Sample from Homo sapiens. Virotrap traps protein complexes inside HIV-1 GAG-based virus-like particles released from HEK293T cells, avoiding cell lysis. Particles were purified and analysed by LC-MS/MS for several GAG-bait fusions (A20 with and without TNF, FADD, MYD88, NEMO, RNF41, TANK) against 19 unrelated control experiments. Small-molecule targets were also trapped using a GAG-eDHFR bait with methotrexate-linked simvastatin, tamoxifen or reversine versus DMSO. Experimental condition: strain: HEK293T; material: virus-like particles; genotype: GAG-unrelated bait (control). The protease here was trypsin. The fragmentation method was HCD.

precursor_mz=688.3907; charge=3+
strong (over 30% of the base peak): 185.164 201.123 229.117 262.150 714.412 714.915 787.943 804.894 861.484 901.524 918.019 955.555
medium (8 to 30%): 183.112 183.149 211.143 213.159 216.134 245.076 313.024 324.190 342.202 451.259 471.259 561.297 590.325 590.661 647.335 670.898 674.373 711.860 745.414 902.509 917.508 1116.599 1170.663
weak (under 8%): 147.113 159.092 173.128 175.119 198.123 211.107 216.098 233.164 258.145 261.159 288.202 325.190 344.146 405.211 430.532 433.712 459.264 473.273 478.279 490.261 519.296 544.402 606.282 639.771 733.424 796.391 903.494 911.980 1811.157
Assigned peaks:
175.119  y1
183.149  internal PI-CO
185.164  internal VL-CO
198.123  internal SK-H2O
201.123  a2
211.107  b2-H2O
211.143  internal PI
213.159  internal VL
216.134  internal SK
229.117  b2
233.164  internal LF-CO
258.145  internal SGL
261.159  internal LF
262.150  y2
324.190  b3-H2O
342.202  b3
405.211  internal FSGL
471.259  b4-H2O
478.279  y9++
490.261  y4
561.297  y5
670.898  y13++
674.373  y6
714.412  y14++
714.915  y14++ M+1
745.414  y7
787.943  y15++
861.484  y16++
918.019  y17++
955.555  y9
1170.663  y11
Top candidate: EVLFFSGLSKPIALALDSR
Assignment confidence: 0.99
Lower-ranked matches: none in contention
Formula: C96H155N23O27
Precursor mass error: +1.9 ppm
Intensity explained: 71%
Bonds covered: 13 of 18
Protein: Low-density lipoprotein receptor-related protein 6 (LRP6, O75581)
Species: Homo sapiens
Observed mass: 2062.150 Da
Order taken from the database: E1-V2, G7-L8, S9-K10, P11-I12, L16-D17